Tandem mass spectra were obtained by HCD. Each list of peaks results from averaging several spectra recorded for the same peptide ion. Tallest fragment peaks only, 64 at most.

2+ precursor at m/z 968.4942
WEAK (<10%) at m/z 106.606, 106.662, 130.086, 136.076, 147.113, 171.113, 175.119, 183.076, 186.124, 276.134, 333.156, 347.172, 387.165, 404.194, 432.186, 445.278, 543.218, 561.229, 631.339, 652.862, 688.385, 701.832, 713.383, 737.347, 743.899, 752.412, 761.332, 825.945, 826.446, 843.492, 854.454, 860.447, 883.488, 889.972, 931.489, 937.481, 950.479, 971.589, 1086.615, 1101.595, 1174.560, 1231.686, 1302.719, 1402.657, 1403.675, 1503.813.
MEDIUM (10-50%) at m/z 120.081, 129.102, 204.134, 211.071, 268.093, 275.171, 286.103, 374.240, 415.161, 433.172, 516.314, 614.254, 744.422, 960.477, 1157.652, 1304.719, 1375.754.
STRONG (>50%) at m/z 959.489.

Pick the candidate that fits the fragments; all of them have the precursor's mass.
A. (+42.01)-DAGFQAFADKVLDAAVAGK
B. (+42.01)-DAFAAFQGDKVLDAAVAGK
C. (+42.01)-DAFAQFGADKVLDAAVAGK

(+42.01)-DAGFQAFADKVLDAAVAGK, labeled A. The b and y ion matches total 24 for A, 13 for B and 14 for C.

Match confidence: very strong
Ions assigned:
| m/z | ion |
|---|---|
| 120.081 | Imm-F |
| 129.102 | y1-H2O |
| 130.086 | y1-NH3 |
| 147.113 | y1 |
| 171.113 | int(AV) |
| 186.124 | y2-H2O |
| 204.134 | y2 |
| 211.071 | b2-H2O |
| 268.093 | b3-H2O |
| 275.171 | y3 |
| 276.134 | int(FQ) |
| 286.103 | b3 |
| 333.156 | int(GFQ) |
| 347.172 | int(FQA) |
| 374.240 | y4 |
| 404.194 | int(AGFQ) |
| 415.161 | b4-H2O |
| 433.172 | b4 |
| 445.278 | y5 |
| 516.314 | y6 |
| 543.218 | b5-H2O |
| 561.229 | b5 |
| 614.254 | b6-H2O |
| 631.339 | y7 |
| 652.862 | y13++ |
| 688.385 | y14++ |
| 701.832 | b13-H2O++ |
| 737.347 | b14-H2O++ |
| 743.899 | y15-NH3++ |
| 744.422 | y8 |
| 752.412 | y15++ |
| 761.332 | b7-H2O |
| 825.945 | y16++ |
| 826.446 | y16++ 13C |
| 843.492 | y9 |
| 854.454 | y17++ |
| 889.972 | y18++ |
| 959.489 | parent-H2O++ |
| 971.589 | y10 |
| 1086.615 | y11 |
| 1157.652 | y12 |
| 1174.560 | b11-H2O |
| 1304.719 | y13 |
| 1375.754 | y14 |
| 1402.657 | b13-H2O |
| 1403.675 | b13-H2O 13C |
| 1503.813 | y15 |